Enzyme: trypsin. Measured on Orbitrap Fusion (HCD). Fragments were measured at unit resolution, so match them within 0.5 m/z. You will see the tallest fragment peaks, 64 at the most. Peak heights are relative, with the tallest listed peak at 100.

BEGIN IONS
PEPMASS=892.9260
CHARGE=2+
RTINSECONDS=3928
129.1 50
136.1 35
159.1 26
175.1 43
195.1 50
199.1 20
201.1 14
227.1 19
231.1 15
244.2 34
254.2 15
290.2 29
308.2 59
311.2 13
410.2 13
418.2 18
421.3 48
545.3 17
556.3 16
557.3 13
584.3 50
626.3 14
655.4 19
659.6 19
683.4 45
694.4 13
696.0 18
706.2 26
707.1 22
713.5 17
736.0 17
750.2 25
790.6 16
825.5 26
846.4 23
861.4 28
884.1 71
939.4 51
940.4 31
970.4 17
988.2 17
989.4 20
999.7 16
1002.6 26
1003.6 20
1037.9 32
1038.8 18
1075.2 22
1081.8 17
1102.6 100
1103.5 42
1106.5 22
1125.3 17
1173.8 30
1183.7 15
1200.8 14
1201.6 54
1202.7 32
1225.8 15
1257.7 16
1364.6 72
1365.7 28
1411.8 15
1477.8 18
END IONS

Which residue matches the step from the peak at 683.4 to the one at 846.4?
The gap amounts to 163.0; the matching residue is tyrosine (Y) at residue mass 163.1.

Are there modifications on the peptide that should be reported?
No.

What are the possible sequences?
HGLLYVYGGMFEAGDR (0.99)

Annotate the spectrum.
  1102.6 y10
  1364.6 y12
  884.1 parent-H2O²⁺
  308.2 b3
  1201.6 y11
  939.4 y9
  584.3 b5
  195.1 b2
  421.3 b4
  683.4 b6
  175.1 y1
  1103.5 y10+i
  136.1 imm Y
  1202.7 y11+i
  940.4 y9+i
  290.2 y2 or b3-H2O
  1365.7 y12+i
  825.5 y7
  846.4 b7
  655.4 a6
  418.2 y4
  1477.8 y13
  556.3 a5
  694.4 y6

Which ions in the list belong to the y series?
y1, y4, y6, y7, y9, y10, y11, y12 and y13.

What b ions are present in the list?
b2, b3, b4, b5, b6 and b7.

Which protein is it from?
Kelch domain-containing protein 4 (Klhdc4, Q921I2), residues 441 to 456.